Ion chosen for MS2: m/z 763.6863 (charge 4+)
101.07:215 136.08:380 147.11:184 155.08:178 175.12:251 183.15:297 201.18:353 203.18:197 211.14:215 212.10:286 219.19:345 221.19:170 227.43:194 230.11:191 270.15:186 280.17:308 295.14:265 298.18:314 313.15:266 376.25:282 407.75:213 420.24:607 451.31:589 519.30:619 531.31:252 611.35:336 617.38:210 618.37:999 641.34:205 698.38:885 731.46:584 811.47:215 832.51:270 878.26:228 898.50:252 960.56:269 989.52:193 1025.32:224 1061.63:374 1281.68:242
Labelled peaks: y1 451.31; y2 611.35; y3 698.38; y4 811.47; y5 898.50; y10 1281.68; y10 2+ 641.34; b1 420.24; b2 519.30; b3 618.37; b4 731.46; b5 832.51; b6 960.56; int(PG) 155.08; int(PL-CO) 183.15; int(PL) 211.14; int(PGG) 212.10; int(TQ) 230.11; int(PLS-H2O) 280.17; int(PLS) 298.18; int(PGGT) 313.15; Q immonium 101.07
Proposed peptide: (+304.21)-DVVLTQTPLSLSVIPGGTASISC(+57.02)K(+304.21)
Match confidence: near certain, 99%
Formula: C120[13C]14H231N33[15N]2O42S
Error: +0.5 ppm
Backbone bonds with an ion: 12 of 23
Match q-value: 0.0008
Order not fixed by the main ion series: T7-I14, P15-A19

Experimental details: The biological source of the sample is Capra hircus. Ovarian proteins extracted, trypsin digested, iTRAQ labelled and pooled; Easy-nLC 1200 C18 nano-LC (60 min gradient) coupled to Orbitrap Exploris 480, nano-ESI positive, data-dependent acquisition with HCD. Sample conditions: strain: Anhui white goat; material: ovary; itraq mix: prepubertal and pubertal ovaries. Protein cleavage by trypsin.